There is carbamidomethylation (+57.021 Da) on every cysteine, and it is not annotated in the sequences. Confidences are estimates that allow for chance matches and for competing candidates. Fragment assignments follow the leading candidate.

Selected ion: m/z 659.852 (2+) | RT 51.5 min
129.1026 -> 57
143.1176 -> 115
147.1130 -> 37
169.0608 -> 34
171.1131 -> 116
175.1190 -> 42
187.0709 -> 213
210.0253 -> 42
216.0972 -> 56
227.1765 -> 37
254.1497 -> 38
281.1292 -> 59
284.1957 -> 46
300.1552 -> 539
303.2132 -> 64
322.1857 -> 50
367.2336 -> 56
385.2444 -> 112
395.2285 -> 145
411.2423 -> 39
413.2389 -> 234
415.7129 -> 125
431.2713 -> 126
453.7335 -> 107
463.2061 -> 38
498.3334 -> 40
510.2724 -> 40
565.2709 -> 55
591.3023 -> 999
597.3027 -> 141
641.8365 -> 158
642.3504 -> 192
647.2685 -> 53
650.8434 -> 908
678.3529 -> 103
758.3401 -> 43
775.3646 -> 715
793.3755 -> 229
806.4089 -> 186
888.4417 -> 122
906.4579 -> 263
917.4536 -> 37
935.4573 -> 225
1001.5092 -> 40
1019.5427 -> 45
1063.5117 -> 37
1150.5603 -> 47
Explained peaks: 129.1026 y1-H2O, 143.1176 internal-GL-CO, 147.1130 y1, 169.0608 b2-H2O, 171.1131 internal-GL, 187.0709 b2, 227.1765 internal-LL, 284.1957 internal-GLL, 300.1552 b3, 303.2132 y2, 385.2444 a4, 395.2285 b4-H2O, 413.2389 b4, 431.2713 y3, 453.7335 y6 2+, 510.2724 y7 2+, 591.3023 y4, 647.2685 internal-W(+15.99)CQR, 650.8434 precursor-H2O 2+, 793.3755 y5, 906.4579 y6, 1019.5427 y7
Peptide: EGLLLW(+15.99)CQRK [0.90]
Mods: oxidation on W6; Calculated monoisotopic mass: 1317.6863 Da; Backbone bonds with an ion: 8 of 9; Residues whose order the peaks leave open: E1-G2

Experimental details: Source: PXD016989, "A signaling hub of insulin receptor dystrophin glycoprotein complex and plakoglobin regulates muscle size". Sample source (organism): Mus musculus. Conditions of this sample: extract: anion exchange (Resource Q) protein complex fraction, SDS-PAGE lane in-gel digest. Digest: trypsin. The instrument in this experiment was Q Exactive; ions were fragmented by HCD.